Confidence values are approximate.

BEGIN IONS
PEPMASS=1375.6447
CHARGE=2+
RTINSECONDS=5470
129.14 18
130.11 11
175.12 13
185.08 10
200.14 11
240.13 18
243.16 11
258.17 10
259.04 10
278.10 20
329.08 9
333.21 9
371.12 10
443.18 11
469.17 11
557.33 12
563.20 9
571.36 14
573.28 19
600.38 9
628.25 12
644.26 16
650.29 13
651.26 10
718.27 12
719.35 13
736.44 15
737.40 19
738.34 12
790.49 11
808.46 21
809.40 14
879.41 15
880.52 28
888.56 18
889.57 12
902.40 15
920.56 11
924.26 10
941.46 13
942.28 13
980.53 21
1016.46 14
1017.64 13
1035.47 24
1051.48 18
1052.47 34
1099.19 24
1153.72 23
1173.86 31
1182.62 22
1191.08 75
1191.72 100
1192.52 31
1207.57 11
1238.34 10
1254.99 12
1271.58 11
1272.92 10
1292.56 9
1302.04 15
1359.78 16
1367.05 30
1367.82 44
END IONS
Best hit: EKLCYVALDFEQEMATAASSSSLEK
Probability correct: 98%
Alternative assignments: none close
Formula: C118H188N28O43S2 | Precursor mass error: -2.8 ppm | Matched intensity: 29% | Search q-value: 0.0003
Labelled peaks: 129.14: y1-H2O, 240.13: b2-H2O, 258.17: b2, 371.12: b3, 563.20: y5, 650.29: y6, 719.35: b6-NH3 or y7-H2O, 736.44: b6, 737.40: y7, 738.34: y7 iso1, 790.49: b7-NH3 or y8-H2O, 808.46: y8, 809.40: y8 iso1, 879.41: y9, 920.56: b8, 980.53: y10, 1035.47: b9, 1051.48: y11, 1182.62: y12 or b10, 1238.34: b23++ or y23-H2O++, 1367.05: p-H2O++

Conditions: Sample organism: Mus musculus. Conditions of this sample: strain: TX1072 female embryonic stem cell line or derived clone; material: embryonic stem cell nuclear extract; extract: anti-FLAG immunoprecipitation, on-bead digest. The protease used was trypsin. Measured on Orbitrap Fusion (HCD). Expect fragment mass errors of up to 0.5 m/z.